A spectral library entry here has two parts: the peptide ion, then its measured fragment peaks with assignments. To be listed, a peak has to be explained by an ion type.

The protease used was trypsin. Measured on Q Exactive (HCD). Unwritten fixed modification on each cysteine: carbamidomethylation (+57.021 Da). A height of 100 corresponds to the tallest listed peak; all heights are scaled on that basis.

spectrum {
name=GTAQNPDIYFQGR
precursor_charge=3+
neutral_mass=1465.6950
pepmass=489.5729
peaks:
{120.08, 47} = imm. F
{131.08, 6} = a2+
{136.08, 72} = imm. Y
{141.07, 11} = b2-H2O+
{158.09, 25} = y1-NH3+
{159.08, 8} = b2+
{175.12, 100} = y1+
{186.09, 10} = int. QG
{200.10, 11} = int. AQ
{212.10, 11} = b3-H2O+
{213.09, 26} = int. PD
{215.11, 6} = y2-NH3+
{232.14, 11} = y2+
{243.11, 6} = int. QN
{276.13, 7} = int. FQ
{343.17, 8} = y3-NH3+
{360.20, 23} = y3+
{454.21, 6} = b5-H2O+
{455.19, 7} = b5-NH3+
{507.27, 63} = y4+
{670.33, 55} = y5+
{783.41, 18} = y6+
{995.49, 6} = y8+
}
Confidence: confident

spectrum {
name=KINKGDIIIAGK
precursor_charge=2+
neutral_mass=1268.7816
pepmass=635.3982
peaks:
{129.10, 100} = y1-H2O+
{130.09, 22} = y1-NH3+
{147.11, 30} = y1+
{185.13, 4} = int. IA
{186.12, 11} = y2-H2O+
{187.11, 4} = y2-NH3+
{204.13, 38} = y2+
{243.15, 5} = int. NK
{258.15, 4} = y3-NH3+
{275.17, 42} = y3+
{286.14, 7} = int. GDI
{339.20, 5} = b3-NH3+
{371.23, 4} = y4-NH3+
{385.23, 4} = b7++
{388.26, 15} = y4+
{399.22, 4} = int. GDII
{484.32, 6} = b4+
{501.34, 5} = y5+
{514.81, 6} = y10++
{515.31, 6} = y10++ iso1
{614.43, 5} = y6+
{769.45, 10} = b7+
{786.47, 12} = y8+
{882.54, 13} = b8+
{914.57, 7} = y9+
{995.63, 10} = b9+
{1028.62, 15} = y10+
{1141.69, 6} = y11+
}
Confidence: confident